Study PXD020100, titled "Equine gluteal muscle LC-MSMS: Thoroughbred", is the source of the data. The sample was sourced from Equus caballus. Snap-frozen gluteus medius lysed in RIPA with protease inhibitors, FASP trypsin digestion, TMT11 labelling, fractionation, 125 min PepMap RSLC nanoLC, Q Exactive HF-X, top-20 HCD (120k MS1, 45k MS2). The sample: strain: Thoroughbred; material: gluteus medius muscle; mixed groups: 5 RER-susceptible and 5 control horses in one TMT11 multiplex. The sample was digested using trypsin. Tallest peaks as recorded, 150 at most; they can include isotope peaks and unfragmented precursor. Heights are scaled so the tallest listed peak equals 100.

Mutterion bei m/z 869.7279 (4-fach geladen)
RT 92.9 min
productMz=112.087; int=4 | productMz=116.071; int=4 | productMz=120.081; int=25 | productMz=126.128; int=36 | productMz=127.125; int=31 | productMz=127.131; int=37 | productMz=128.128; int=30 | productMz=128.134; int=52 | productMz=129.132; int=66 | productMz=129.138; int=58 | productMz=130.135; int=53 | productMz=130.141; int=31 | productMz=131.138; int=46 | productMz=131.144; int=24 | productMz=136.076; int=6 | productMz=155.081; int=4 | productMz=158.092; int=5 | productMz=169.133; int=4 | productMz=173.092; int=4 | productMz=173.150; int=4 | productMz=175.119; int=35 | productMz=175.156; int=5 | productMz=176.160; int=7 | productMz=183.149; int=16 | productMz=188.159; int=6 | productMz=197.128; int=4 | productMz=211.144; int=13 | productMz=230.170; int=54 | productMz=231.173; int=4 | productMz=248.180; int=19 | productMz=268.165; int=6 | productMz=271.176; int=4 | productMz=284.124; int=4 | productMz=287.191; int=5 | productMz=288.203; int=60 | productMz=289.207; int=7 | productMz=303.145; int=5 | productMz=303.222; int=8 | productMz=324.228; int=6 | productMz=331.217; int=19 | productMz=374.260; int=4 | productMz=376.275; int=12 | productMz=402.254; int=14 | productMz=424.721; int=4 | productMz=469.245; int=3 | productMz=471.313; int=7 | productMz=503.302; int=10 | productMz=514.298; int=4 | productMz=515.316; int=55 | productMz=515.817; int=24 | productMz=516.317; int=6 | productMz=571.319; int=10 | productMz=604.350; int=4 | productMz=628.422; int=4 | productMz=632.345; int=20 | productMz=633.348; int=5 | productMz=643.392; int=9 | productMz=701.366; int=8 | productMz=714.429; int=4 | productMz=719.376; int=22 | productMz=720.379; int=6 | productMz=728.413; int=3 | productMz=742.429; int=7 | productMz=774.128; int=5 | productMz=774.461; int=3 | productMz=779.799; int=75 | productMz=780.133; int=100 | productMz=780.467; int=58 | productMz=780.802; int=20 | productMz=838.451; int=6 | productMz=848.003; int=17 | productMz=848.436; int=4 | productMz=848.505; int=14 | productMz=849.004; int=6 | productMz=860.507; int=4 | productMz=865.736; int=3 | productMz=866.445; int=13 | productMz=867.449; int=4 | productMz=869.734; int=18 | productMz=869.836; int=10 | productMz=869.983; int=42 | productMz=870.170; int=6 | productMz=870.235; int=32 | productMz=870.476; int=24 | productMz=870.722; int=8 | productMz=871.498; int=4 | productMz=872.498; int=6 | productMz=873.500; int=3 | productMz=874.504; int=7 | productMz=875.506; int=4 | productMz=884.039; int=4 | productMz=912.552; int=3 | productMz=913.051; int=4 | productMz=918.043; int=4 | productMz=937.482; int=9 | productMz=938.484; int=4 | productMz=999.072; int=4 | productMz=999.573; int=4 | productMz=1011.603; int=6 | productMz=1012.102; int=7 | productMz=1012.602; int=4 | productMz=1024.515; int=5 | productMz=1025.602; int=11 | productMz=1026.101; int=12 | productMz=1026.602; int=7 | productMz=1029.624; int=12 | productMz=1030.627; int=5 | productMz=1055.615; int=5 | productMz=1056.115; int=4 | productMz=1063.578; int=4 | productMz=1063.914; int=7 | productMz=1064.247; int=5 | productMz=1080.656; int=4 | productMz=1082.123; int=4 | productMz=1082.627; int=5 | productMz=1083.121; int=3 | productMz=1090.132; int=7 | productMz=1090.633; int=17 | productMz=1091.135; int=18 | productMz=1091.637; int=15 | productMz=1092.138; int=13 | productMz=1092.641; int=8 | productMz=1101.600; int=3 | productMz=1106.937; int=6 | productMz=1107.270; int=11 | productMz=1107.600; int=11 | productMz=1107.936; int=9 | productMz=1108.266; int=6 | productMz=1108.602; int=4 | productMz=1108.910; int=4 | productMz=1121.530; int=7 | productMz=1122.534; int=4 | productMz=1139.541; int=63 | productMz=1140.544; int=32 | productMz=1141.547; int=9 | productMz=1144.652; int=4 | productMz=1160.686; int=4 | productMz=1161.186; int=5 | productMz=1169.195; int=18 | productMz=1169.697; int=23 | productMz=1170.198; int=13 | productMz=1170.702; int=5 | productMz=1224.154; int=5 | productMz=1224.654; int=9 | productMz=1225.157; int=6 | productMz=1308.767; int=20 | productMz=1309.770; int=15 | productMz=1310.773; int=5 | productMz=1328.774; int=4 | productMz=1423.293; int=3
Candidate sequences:
1) (+229.16)-TATESFASDPILYRPVAVALDTK(+229.16)GPEIR - 99%
Theoretical neutral mass: 3474.9128 Da; Precursor mass error: -8.7 ppm; Bond coverage: 18 of 27; Protein match: Pyruvate kinase (PKM, A0A3Q2I196); Location: 159-186; Taxon: Equus caballus; Order not shown by the fragments: P10-R14, P15-A17, A19-L20, T22-K23, P25-E26
Peak labels: y19^3 M+1 at 780.133, y19^3 at 779.799, reporter at 129.132, b9 at 1139.541, y2 at 288.203, reporter at 129.138, y19^3 M+2 at 780.467, y7^2 at 515.316, intact tag at 230.170, reporter at 130.135, reporter at 128.134, reporter at 131.138, precursor^4 M+1 at 869.983, reporter at 127.131, reporter at 126.128, y1 at 175.119, precursor^4 M+2 at 870.235, b9 M+1 at 1140.544, reporter at 127.125, reporter at 130.141, reporter at 128.128, imm F at 120.081, y7^2 M+1 at 515.817, reporter at 131.144, y19^2 M+1 at 1169.697, b5 at 719.376, y19^3 M+3 at 780.802, b4 at 632.345, b1 at 331.217, y19^2 at 1169.195, precursor^4 at 869.734, y14^2 at 848.003, internal PI-28 at 183.149, y14^2 M+1 at 848.505, b2 at 402.254, internal PI at 211.144, y19^2 M+2 at 1170.198, b6 at 866.445, y7 at 1029.624, b3 at 503.302, y5 at 571.319, b7 at 937.482, b21^2 M+1 at 1224.654, internal PILYR at 643.392, b9 M+2 at 1141.547, b5-18 at 701.366, a1 at 303.222, b9-18 at 1121.530, y2 M+1 at 289.207, b26^3 M+1 at 1063.914, internal PVA at 268.165, b5 M+1 at 720.379, b21^2 M+2 at 1225.157, y14^2 M+2 at 849.004, internal PIL at 324.228, y7^2 M+2 at 516.317, imm Y at 136.076, a6 at 838.451, b26^3 M+2 at 1064.247, b21^2 at 1224.154, y19^2 M+3 at 1170.702, b4 M+1 at 633.348, y17-17^2 at 1055.615, y1-17 at 158.092, y7 M+1 at 1030.627, b8 at 1024.515, y19-17^2 M+1 at 1161.186, y2-17 at 271.176, b6 M+1 at 867.449, internal PV at 197.128, a2 at 374.260, a4 at 604.350, internal GP at 155.081, b7 M+1 at 938.484, y11^2 at 714.429, internal PV-28 at 169.133, y17-17^2 M+1 at 1056.115, internal GPE at 284.124, b6-18 at 848.436, y19-17^2 at 1160.686, y8 at 1144.652, intact tag M+1 at 231.173, b9-18 M+1 at 1122.534, y16-17^2 at 999.072, b26^3 at 1063.578, y16-17^2 M+1 at 999.573, y10 at 1328.774, internal AT at 173.092, imm R-17 at 112.087, y4 at 514.298